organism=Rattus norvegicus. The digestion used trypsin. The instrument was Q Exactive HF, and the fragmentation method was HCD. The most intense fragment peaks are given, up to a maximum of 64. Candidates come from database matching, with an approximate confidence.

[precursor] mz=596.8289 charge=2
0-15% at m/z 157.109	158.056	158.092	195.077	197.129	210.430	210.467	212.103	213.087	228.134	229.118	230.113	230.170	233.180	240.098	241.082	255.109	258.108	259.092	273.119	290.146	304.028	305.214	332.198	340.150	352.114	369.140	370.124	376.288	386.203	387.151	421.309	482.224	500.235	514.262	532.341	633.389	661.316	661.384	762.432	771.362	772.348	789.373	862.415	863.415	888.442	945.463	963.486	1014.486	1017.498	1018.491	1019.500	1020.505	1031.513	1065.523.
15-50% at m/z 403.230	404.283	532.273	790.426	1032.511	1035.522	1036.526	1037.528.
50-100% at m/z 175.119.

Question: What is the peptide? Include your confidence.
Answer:
#1 [+304.2071]-VQEEIDR (95%)

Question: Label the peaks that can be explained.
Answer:
157.109,y1-H2O
158.092,y1-NH3
175.119,y1
229.118,internal ID
230.113,internal QE-CO
240.098,internal QE-H2O
241.082,internal EE-H2O
258.108,internal QE
259.092,internal EE
273.119,y2-NH3
290.146,y2
305.214,whole tag
369.140,internal QEE-H2O
376.288,a1
386.203,y3-NH3
387.151,internal QEE
403.230,y3
404.283,b1
500.235,internal QEEI
514.262,y4-H2O
532.273,y4
532.341,b2
633.389,a3
661.316,y5
661.384,b3
762.432,a4
771.362,y6-H2O
772.348,y6-NH3
789.373,y6
790.426,b4

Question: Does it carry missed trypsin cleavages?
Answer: The peptide contains none.

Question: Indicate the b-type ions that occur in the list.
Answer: b1, b2, b3 and b4.